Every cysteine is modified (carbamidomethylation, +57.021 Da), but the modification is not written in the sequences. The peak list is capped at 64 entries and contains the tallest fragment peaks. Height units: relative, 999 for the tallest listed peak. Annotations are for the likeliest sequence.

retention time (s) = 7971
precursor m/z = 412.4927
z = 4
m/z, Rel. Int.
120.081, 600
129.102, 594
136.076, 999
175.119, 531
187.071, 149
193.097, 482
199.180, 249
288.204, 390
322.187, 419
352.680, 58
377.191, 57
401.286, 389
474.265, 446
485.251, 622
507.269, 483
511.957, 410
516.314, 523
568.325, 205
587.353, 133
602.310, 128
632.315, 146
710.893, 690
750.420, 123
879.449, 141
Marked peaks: 175.119 (y1 +R), 288.204 (y2 +L), 401.286 (y3 +I), 516.314 (y4 +D), 587.353 (y5 +A), 750.420 (y6 +Y), 879.449 (y7 +E), 568.325 (y9²⁺ +KK), 710.893 (y12²⁺ +GEV), 474.265 (y12³⁺), 511.957 (y13³⁺ +L), 199.180 (a2), 187.071 (int GE), 136.076 (immonium Y)
Suggested sequence: ILGEVKKEYADILR
Confidence: 0.50
Alternative assignments: ILGEVKKEYADLLR 0.50
Mass alone cannot separate the I and L versions.
Neutral mass: 1645.942 Da

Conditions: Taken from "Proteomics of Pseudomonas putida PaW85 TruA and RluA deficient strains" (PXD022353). This one is from Pseudomonas putida KT2440. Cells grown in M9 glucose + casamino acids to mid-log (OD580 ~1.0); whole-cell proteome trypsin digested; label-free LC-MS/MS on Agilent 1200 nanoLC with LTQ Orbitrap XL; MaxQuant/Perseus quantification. Recorded for this sample: strain: PaW85 (KT2440 isogenic); material: whole cells; genotype: wild type; medium: M9 glucose + casamino acids; time: mid-log phase. Cleaved with trypsin. MS used: LTQ Orbitrap XL.